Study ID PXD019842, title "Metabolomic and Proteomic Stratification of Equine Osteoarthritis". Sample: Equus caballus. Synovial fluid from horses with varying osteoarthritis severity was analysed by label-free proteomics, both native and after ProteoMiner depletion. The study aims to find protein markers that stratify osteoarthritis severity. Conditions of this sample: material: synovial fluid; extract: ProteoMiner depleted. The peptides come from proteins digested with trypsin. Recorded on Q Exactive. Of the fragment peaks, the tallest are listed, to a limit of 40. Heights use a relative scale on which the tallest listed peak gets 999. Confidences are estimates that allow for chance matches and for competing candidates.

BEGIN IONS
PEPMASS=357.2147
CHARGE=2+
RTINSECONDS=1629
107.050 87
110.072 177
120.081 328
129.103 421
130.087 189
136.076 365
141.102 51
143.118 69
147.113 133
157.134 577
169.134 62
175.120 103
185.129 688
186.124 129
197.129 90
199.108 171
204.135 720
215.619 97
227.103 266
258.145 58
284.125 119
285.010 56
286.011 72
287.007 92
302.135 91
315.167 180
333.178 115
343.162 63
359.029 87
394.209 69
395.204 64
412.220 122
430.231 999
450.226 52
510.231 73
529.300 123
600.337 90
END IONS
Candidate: LAVPEGK (99%)
Theoretical neutral mass: 712.4119 Da
Cleavages seen: 6 of 6
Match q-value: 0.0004
Protein match: Apolipoprotein B (APOB, A0A3Q2HRX3)
Taxon: Equus caballus
Observed mass: 712.415 Da
Fragment annotation: 147.11 -> y1, 204.14 -> y2, 333.18 -> y3, 430.23 -> y4, 215.62 -> y4 2+, 529.30 -> y5, 600.34 -> y6, 185.13 -> b2, 129.10 -> y1-H2O, 130.09 -> y1-NH3, 186.12 -> y2-H2O, 315.17 -> y3-H2O, 412.22 -> y4-H2O, 157.13 -> a2, 169.13 -> internal VP-CO, 197.13 -> internal VP, 199.11 -> internal PE-CO, 227.10 -> internal PE, 284.13 -> internal PEG